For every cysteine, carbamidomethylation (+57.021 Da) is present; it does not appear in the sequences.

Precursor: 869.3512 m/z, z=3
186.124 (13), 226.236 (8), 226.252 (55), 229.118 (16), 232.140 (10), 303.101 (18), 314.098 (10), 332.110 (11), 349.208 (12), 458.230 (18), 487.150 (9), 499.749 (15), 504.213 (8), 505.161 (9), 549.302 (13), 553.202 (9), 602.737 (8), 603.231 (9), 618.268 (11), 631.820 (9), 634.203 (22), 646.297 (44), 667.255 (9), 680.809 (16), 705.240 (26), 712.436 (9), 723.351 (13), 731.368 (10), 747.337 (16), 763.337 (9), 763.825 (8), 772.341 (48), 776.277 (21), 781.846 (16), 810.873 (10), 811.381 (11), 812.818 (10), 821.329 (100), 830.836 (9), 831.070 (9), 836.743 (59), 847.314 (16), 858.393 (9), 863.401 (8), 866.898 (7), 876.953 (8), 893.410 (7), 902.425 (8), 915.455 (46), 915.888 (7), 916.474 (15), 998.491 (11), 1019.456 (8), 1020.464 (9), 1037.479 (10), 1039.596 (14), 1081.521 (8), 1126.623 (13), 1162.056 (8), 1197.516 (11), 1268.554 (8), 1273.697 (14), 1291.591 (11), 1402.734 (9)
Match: (+42.01)-MESDEAAAVS(+79.97)PQATT(+79.97)PSGGTGASGPK
Reliability: very likely
Modifications: acetylation on the N-terminus, phosphorylation on S10 and phosphorylation on T15
Monoisotopic mass: 2605.0292 Da
Mass error: +1.0 ppm
Explained intensity: 32%
Species: Arabidopsis thaliana
Measured neutral mass: 2605.032 Da
Annotated peaks:
186.124 (13) unknown, 226.236 (8) unknown, 226.252 (55) unknown, 229.118 (16) unknown, 232.140 (10) unknown, 303.101 (18) b2, 314.098 (10) internal ESD-H2O, 332.110 (11) internal ESD, 349.208 (12) unknown, 458.230 (18) y11++, 487.150 (9) b4-H2O, 499.749 (15) y12-H3PO4++, 504.213 (8) unknown, 505.161 (9) b4, 549.302 (13) unknown, 553.202 (9) unknown, 602.737 (8) unknown, 603.231 (9) unknown, 618.268 (11) unknown, 631.820 (9) unknown, 634.203 (22) b5, 646.297 (44) unknown, 667.255 (9) unknown, 680.809 (16) unknown, 705.240 (26) b6, 712.436 (9) unknown, 723.351 (13) unknown, 731.368 (10) y9, 747.337 (16) y16++, 763.337 (9) unknown, 763.825 (8) unknown, 772.341 (48) unknown, 776.277 (21) b7, 781.846 (16) y17-H3PO4++, 810.873 (10) unknown, 811.381 (11) unknown, 812.818 (10) unknown, 821.329 (100) unknown, 830.836 (9) y17++, 831.070 (9) unknown, 836.743 (59) unknown, 847.314 (16) b8, 858.393 (9) unknown, 863.401 (8) unknown, 866.898 (7) y19-H3PO4++, 876.953 (8) unknown, 893.410 (7) unknown, 902.425 (8) y20-H3PO4++, 915.455 (46) y11, 915.888 (7) y19++, 916.474 (15) unknown, 998.491 (11) y12-H3PO4, 1019.456 (8) unknown, 1020.464 (9) unknown, 1037.479 (10) unknown, 1039.596 (14) unknown, 1081.521 (8) unknown, 1126.623 (13) unknown, 1162.056 (8) unknown, 1197.516 (11) y13, 1268.554 (8) y14, 1273.697 (14) unknown, 1291.591 (11) unknown, 1402.734 (9) unknown

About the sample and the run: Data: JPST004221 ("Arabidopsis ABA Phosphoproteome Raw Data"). The sample was prepared from Arabidopsis thaliana. Recorded for this sample: strain: Col-0; genotype: wild type; material: root; treatment: abscisic acid (ABA); dose: 50 µM; time: 0 min; extract: phosphopeptide enrichment (HAMMOC). The protease used was trypsin. Measured on Q Exactive (HCD).